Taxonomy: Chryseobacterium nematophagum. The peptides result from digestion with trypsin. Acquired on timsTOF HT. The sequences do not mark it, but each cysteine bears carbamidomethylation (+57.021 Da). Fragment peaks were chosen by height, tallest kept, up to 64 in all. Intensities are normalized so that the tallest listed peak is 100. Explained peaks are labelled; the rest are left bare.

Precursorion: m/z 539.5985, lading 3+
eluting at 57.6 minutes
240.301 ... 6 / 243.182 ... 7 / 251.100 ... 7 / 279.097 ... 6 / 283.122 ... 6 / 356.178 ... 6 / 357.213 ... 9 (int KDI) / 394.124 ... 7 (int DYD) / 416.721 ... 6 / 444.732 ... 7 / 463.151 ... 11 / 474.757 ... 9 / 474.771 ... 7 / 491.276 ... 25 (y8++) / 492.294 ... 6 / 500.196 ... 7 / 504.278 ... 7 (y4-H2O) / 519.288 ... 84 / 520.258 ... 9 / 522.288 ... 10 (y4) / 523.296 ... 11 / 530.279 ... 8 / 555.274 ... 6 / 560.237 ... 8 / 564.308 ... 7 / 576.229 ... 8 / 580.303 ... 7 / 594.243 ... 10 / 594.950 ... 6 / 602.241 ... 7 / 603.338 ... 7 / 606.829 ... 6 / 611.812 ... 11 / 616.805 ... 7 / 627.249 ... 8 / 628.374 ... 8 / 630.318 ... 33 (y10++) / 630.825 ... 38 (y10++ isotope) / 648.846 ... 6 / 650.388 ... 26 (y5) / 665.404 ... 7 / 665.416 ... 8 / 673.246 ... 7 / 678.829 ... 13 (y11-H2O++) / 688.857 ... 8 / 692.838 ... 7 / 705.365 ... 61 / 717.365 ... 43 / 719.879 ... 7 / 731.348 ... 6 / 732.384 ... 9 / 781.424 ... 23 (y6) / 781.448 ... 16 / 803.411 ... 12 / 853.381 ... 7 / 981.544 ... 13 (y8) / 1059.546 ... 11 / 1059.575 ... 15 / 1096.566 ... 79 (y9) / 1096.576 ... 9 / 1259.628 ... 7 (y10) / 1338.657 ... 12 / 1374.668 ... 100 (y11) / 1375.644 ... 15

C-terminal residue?
It is lysine (K).

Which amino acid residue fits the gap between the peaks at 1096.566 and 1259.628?
The gap comes to 163.062. The residue that fits is tyrosine (Y), residue mass 163.063.

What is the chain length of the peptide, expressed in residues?
13 residues in total.

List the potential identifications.
ELDYDSLMKDIFK 0.99

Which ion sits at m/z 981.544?
m/z 981.544 = y8; the last 8 residues (SLMKDIFK), charge 1+.